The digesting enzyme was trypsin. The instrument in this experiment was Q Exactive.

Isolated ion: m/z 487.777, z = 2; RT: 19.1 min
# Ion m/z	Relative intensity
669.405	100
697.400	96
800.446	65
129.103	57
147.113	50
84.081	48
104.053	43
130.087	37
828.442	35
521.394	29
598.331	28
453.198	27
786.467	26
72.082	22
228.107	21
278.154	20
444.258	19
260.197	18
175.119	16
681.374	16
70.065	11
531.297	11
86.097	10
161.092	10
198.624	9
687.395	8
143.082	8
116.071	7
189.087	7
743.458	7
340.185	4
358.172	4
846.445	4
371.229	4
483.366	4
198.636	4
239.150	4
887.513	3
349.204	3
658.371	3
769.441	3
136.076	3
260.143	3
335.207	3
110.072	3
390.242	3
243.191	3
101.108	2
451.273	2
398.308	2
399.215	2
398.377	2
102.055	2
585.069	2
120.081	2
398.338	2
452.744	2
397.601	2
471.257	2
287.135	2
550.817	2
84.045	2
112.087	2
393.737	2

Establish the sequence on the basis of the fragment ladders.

Neutral mass 973.539 Da (precursor m/z 487.777, 2+).

Start at 19.018 (water plus a proton) and follow the y series from the C-terminus:
y1 147.113: +128.095 = K
y2 278.154: +131.041 = M
y(n) 531.297: +253.143 = a mass that would fit P + R
y(n) 687.395: +156.098 = R
y(n) 786.467: +99.072 = V
y(n) 887.513: +101.046 = T
MH+ minus the last y ion: 87.03 = S

b ladder, starting at 1.007 for a proton, read from the N-terminus:
b2 189.087: +188.080 = a mass that would fit G + M, or S + T
b4 444.258: +255.171 = a mass that would fit R + V
b6 598.331: +154.073 = a mass that would fit G + P
b7 697.400: +99.069 = V
b8 828.442: +131.042 = M
From the last b ion to the whole peptide (MH+ - H2O): 128.09 = K

Putting the steps together: STVR{154.073}VMK. This is not a full sequence.

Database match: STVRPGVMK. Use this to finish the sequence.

- PG: calculated 154.074, observed 154.073
Its calculated mass is 973.538 Da, and the precursor gives 973.539.

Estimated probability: 99%
Marked peaks:
mz,ion
147.113,y1+
278.154,y2+
531.297,y5+
687.395,y6+
786.467,y7+
393.737,y7++
887.513,y8+
189.087,b2+
444.258,b4+
598.331,b6+
697.400,b7+
349.204,b7++
828.442,b8+
129.103,y1-H2O+
130.087,y1-NH3+
260.143,y2-H2O+
769.441,y7-NH3+
161.092,a2+
669.405,a7+
800.446,a8+
70.065,imm(P)
72.082,imm(V)
84.081,imm(K-NH3)
101.108,imm(K)
104.053,imm(M)
112.087,imm(R-NH3)